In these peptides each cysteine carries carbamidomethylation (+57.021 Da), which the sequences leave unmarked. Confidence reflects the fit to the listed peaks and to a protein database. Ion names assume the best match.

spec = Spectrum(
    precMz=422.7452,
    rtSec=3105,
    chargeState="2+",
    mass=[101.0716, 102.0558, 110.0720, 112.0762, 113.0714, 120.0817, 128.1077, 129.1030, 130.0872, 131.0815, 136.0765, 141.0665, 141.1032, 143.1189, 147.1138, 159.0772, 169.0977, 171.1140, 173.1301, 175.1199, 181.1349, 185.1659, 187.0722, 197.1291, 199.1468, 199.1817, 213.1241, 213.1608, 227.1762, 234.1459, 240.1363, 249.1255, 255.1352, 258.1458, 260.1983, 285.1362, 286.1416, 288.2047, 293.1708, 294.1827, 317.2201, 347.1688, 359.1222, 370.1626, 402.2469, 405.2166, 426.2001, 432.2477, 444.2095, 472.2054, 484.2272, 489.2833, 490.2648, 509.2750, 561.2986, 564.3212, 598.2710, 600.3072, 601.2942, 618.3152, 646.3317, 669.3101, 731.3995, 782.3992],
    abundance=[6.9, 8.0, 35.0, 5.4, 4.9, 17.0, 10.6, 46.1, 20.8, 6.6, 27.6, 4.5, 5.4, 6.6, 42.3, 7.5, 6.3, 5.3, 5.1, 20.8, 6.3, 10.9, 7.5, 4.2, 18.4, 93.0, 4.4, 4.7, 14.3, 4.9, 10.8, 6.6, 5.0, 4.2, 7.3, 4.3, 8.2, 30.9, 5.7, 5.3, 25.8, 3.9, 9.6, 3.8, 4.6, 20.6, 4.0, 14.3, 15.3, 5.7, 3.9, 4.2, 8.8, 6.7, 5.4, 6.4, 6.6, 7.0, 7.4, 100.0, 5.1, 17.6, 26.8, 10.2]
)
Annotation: 102.0558 [imm. E], 129.1030 [y1-H2O+], 130.0872 [y1-NH3+], 143.1189 [internal-IG-CO], 147.1138 [y1+], 159.0772 [internal-GE-CO], 171.1140 [internal-IG], 187.0722 [internal-GE], 199.1817 [a2+], 227.1762 [b2+], 260.1983 [y2+], 286.1416 [internal-DGL], 317.2201 [y3+], 359.1222 [internal-GEDG], 432.2477 [y4+], 600.3072 [y6-H2O+], 618.3152 [y6+], 731.3995 [y7+]
Best candidate: LIGEDGLK 0.98
PTMs: none; Theoretical neutral mass: 843.4702 Da; Precursor mass error: +6.7 ppm; Intensity explained: 52%; Bond coverage: 6 of 7; Measured neutral mass: 843.476 Da; Order not shown by the fragments: G3-E4

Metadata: Organism of origin: Bombyx mori. Developmental time course of the silkworm Bombyx mori covering egg, larval, pupal and adult stages, profiled by paired proteomics and 3' RNA-seq from the same whole-animal samples. Five pooled replicates per timepoint were measured by label-free single-shot proteomics to characterise stage-specific protein dynamics and compare them with transcripts and with Drosophila melanogaster. Conditions of this sample: material: whole animal; time: egg, freshly laid (white); stage: egg. Proteins were digested with trypsin. Fragmentation by HCD; spectra measured on Orbitrap Exploris 480.